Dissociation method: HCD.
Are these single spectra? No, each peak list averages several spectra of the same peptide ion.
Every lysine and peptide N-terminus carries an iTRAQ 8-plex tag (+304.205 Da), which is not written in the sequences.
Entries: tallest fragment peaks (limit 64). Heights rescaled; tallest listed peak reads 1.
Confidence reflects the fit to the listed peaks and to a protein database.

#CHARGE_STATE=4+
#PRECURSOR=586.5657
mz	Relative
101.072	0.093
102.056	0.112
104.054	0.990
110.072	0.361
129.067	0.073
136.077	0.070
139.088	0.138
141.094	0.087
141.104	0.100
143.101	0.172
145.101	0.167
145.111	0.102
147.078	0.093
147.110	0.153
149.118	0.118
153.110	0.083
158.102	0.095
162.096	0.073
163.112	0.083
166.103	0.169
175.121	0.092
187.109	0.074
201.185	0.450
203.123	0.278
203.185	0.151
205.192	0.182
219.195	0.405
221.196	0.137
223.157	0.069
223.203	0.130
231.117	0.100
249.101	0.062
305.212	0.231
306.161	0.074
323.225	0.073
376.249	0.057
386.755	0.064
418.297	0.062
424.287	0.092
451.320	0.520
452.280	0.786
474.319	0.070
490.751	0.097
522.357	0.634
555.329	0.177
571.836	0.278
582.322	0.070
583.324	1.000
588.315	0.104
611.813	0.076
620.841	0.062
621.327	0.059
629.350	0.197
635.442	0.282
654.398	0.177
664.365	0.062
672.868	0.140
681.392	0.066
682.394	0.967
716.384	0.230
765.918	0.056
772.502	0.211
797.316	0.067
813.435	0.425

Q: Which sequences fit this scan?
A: FMVMVSSN[Deamidated]GGQQHIAK
Confidence: confident

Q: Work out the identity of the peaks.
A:
101.072,imm Q
104.054,imm M
110.072,imm H
187.109,internal VS
203.123,internal MV-CO
231.117,internal MV
305.212,cleaved tag
386.755,y4++
424.287,a1
451.320,y1
452.280,b1
522.357,y2
555.329,a2
571.836,y8++
583.324,b2
620.841,y9-NH3++
629.350,y9++
635.442,y3
654.398,a3
672.868,y10++
682.394,b3
716.384,y11++
765.918,y12++
772.502,y4
813.435,b4

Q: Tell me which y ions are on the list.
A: y1, y2, y3, y4, y8, y9, y10, y11 and y12.

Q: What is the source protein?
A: Tol-Pal system protein TolB (tolB, P0A855), residues 345 to 360.

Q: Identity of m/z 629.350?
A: m/z 629.350 = y9++; the last 9 residues (NGGQQHIAK), charge 2+.

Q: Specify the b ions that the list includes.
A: b1, b2, b3 and b4.